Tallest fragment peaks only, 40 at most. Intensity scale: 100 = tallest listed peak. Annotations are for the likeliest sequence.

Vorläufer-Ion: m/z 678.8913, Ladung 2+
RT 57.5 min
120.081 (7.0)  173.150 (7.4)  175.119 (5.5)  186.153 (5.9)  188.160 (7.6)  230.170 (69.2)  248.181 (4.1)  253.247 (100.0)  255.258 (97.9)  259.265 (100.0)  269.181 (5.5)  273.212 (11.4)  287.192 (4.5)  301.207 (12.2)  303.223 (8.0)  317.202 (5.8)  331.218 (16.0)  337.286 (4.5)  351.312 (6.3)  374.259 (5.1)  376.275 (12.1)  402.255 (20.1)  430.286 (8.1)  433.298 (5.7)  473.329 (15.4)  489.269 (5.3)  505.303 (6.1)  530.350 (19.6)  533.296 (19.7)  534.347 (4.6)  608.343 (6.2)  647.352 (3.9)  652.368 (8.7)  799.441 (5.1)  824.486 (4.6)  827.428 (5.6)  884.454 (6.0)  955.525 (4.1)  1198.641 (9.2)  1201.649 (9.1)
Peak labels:
376.275,y1
473.329,y2
530.350,y3
824.486,y5
955.525,y6
331.218,b1
402.255,b2
533.296,b3
827.428,b5
884.454,b6
303.223,a1
374.259,a2
505.303,a3
799.441,a5
120.081,Imm-F
230.170,whole tag
Putative peptide: (+229.16)-TAMFFGPK(+229.16) - 0.99
Formula: C59[13C]8H103N11[15N]2O14S
Theoretical neutral mass: 1355.7677 Da
Precursor mass error: +0.2 ppm
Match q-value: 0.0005
From protein: (S)-hydroxynitrile lyase (KIW84_042723, A0A9D4XFZ5)
Taxon: Pisum sativum
Order not fixed by the main ion series: none

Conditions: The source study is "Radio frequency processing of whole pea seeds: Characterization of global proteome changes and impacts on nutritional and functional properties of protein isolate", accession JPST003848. Material from Lathyrus oleraceus subsp. oleraceus was analysed. The sample: material: seed protein isolate. Peptides were produced with trypsin as the protease. Instrument: Q Exactive.